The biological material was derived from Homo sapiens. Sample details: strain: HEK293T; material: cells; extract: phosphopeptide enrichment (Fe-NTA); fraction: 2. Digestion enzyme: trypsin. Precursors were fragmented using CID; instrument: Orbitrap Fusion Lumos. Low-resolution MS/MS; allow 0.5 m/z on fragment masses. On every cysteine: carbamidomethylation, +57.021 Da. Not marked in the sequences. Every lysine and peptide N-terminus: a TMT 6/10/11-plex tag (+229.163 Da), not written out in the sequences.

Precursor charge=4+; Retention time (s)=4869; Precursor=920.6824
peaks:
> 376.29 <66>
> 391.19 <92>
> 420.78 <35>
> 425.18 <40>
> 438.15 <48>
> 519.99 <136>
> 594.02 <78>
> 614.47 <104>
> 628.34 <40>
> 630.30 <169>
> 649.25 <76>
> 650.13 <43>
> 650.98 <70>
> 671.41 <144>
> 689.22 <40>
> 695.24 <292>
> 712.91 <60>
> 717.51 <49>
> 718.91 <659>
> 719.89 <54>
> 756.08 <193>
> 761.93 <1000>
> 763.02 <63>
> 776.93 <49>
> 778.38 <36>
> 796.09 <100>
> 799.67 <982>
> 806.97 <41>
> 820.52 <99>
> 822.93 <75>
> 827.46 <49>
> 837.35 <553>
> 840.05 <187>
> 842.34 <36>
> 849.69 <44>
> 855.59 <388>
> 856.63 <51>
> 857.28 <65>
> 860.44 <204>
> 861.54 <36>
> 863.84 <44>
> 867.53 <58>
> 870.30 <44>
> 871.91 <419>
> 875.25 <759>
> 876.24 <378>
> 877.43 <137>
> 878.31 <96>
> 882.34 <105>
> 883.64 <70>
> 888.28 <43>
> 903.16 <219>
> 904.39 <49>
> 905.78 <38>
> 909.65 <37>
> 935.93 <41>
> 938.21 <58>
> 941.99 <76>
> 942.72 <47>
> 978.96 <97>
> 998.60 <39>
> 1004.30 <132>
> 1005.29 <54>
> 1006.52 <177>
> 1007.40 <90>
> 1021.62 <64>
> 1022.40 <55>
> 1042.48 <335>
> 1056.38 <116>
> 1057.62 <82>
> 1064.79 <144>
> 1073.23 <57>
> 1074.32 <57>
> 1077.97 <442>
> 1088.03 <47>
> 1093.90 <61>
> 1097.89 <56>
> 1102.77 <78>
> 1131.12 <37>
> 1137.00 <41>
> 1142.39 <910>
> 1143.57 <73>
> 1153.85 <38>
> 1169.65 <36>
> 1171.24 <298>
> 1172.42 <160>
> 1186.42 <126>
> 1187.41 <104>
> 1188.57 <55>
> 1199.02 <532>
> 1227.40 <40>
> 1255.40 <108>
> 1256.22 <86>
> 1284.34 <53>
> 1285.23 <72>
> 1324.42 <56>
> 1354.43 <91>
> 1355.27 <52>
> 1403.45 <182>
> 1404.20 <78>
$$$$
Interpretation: EAAEPLSEPKEDQEAAELLS(ph)EPEEESER
Match confidence: 99%
Modifications: phosphorylation on S20
Formula: C146[13C]8H246N35[15N]2O64P
Mass error: -2.0 ppm
Backbone bonds with an ion: 15 of 27
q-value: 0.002
From protein: E3 ubiquitin-protein ligase RNF213 (RNF213, Q63HN8)
Residues: 1239-1266
Observed mass: 3678.700 Da
Residues the ladder does not order: E1-E4, P5-E8, P9-K10, D12-E14, P22-E23, S26-R28
Ion assignments:
ion	m/z
b17 2+	1142.39
y7	875.25
b18 2+	1199.02
b16 2+	1077.97
y7 isotope	876.24
b15 2+	1042.48
y9	1171.24
b10 2+	756.08
b21 2+	1403.45
b14 2+	1006.52
b4	630.30
y9 isotope	1172.42
y4	519.99
y8	1004.30
y10-H3PO4	1186.42
b8	1056.38
y10-H3PO4 isotope	1187.41
b11 2+	820.52
y3	391.19
b21-H3PO4 2+	1354.43
y5	649.25
y7-H2O	857.28
y9-H3PO4	1073.23
y8 isotope	1005.29
y10	1284.34